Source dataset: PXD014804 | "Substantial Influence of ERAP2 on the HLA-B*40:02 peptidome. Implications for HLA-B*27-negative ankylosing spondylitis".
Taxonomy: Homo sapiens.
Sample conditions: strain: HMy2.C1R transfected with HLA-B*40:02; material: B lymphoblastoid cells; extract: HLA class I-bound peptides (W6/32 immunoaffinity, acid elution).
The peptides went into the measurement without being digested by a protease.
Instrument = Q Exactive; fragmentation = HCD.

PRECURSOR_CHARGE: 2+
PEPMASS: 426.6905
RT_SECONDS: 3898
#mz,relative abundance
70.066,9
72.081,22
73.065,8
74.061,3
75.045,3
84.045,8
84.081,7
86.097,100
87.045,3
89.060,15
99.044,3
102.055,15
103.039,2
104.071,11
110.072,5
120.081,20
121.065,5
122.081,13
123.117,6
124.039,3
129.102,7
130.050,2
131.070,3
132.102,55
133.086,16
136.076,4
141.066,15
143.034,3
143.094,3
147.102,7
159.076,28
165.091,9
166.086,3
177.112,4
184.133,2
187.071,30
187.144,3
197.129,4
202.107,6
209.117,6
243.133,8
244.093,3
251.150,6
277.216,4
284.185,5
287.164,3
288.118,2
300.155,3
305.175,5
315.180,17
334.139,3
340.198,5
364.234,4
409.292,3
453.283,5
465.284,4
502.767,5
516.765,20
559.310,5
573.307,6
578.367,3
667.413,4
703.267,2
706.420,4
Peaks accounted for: 132.102 y1 | 187.071 b2 | 244.093 b3 | 243.133 y2-H2O | 300.155 y3-H2O | 703.267 b8-H2O | 159.076 a2 | 334.139 internal-FGE | 84.045 E-H2O immonium | 86.097 L/I immonium | 102.055 E immonium | 120.081 F immonium
Putative peptide: GEGGSFGEL [0.60] or other [0.40]
Neutral mass: 851.366 Da